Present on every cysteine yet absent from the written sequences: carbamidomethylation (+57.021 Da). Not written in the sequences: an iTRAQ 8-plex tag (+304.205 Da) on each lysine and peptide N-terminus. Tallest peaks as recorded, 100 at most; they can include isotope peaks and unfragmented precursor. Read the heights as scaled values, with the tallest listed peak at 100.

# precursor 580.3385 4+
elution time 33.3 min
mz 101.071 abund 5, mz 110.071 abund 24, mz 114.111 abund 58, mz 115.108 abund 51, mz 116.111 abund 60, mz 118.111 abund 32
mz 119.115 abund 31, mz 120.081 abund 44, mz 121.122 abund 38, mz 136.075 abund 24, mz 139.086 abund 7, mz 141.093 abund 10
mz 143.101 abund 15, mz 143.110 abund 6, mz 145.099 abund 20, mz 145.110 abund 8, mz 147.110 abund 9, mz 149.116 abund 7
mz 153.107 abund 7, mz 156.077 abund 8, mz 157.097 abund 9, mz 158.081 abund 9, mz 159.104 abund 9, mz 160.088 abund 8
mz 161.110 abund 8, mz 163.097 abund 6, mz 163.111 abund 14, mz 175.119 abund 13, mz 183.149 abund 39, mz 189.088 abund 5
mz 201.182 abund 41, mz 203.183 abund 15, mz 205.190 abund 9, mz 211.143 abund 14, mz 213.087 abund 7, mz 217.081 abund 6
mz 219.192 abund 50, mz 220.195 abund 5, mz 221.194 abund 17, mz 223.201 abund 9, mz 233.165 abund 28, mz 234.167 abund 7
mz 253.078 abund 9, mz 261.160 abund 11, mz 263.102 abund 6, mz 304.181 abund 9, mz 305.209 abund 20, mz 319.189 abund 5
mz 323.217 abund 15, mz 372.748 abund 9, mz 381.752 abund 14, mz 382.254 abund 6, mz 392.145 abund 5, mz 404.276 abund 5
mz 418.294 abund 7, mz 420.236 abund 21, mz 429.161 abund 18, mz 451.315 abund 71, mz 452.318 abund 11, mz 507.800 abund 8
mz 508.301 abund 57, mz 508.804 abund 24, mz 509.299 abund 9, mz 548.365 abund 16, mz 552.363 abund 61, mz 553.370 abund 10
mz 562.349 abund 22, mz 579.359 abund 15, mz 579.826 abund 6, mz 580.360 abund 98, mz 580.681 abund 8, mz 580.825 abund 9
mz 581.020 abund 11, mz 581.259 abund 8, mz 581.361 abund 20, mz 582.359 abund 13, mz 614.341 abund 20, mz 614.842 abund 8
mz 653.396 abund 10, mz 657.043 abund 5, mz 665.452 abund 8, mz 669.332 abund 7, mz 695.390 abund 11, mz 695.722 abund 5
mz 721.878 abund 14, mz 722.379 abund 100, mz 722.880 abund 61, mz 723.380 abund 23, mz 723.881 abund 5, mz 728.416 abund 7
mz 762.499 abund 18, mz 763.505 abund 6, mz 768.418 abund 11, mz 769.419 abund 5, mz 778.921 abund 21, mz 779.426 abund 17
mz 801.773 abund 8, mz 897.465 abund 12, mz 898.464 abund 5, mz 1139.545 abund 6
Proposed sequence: DYKPDTDIPITK
Conf.: 0.99
Formula: C84[13C]21H172N23[15N]3O31; Theoretical neutral mass: 2317.3297 Da; Precursor mass error: -2.1 ppm; Observed mass: 2317.325 Da
Assignments: y1 (451.32) | y2 (552.36) | y3 (665.45) | y4 (762.50) | y4++ (381.75) | b1 (420.24) | b3++ (508.30) | b5++ (614.34) | b7++ (722.38) | b8++ (778.92) | y4-H2O++ (372.75) | int PDTD (429.16) | immonium Y (136.08) | tag ion (305.21) | tag reporter (114.11) | tag reporter (115.11) | tag reporter (116.11) | tag reporter (118.11) | tag reporter (119.12) | tag reporter (121.12) | y4++ iso1 (382.25) | y1 iso1 (452.32) | b3++ iso1 (508.80) | y2 iso1 (553.37) | b5++ iso1 (614.84) | b7++ iso1 (722.88) | b7++ iso2 (723.38) | b7++ iso3 (723.88) | y4 iso1 (763.51) | b8++ iso1 (779.43)

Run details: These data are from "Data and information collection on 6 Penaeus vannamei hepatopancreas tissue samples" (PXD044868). The sample is from Penaeus vannamei. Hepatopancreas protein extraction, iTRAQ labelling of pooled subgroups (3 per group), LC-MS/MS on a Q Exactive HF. Experimental condition: material: hepatopancreas; treatment: white spot syndrome virus infection; time: 12 h post infection. The digestion used trypsin. Data were collected on Q Exactive HF.